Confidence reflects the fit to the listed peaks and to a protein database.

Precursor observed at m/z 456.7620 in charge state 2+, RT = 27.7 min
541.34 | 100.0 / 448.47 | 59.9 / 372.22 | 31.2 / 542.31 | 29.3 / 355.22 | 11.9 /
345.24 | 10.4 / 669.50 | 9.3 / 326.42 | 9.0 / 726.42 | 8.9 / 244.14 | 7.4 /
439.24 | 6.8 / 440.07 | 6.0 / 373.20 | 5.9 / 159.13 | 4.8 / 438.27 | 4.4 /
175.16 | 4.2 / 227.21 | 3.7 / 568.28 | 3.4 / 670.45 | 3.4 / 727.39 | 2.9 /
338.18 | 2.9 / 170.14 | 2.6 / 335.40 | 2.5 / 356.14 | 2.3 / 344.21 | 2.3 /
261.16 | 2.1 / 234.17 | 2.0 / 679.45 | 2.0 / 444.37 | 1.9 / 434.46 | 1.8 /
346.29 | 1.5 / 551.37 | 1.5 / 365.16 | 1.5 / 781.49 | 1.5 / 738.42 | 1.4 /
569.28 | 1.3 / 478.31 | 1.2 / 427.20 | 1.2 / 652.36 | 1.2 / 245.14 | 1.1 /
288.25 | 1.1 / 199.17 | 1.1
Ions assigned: y3+ at 372.22, b5+ at 541.34, y3-NH3+ at 355.22, y6-H2O++ or b6-H2O++ at 326.42, y6+ or b6+ at 669.50, y3-NH3+ M+1 at 356.14, y3+ M+1 at 373.20, b5+ M+1 at 542.31
Shortlist:
1. ENSLPKPK, less likely
2. IELPDLGR, less likely
Another sequence also explains some of the peaks.

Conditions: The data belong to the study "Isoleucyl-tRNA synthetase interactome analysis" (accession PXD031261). Sample source (organism): Homo sapiens. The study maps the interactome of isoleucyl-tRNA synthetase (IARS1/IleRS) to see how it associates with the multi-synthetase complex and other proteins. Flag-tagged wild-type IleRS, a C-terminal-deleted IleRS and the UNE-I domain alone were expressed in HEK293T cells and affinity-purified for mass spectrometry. Proteolysis: trypsin. Note that the instrument was Orbitrap Fusion Lumos. Fragment m/z values are accurate only to about 0.5.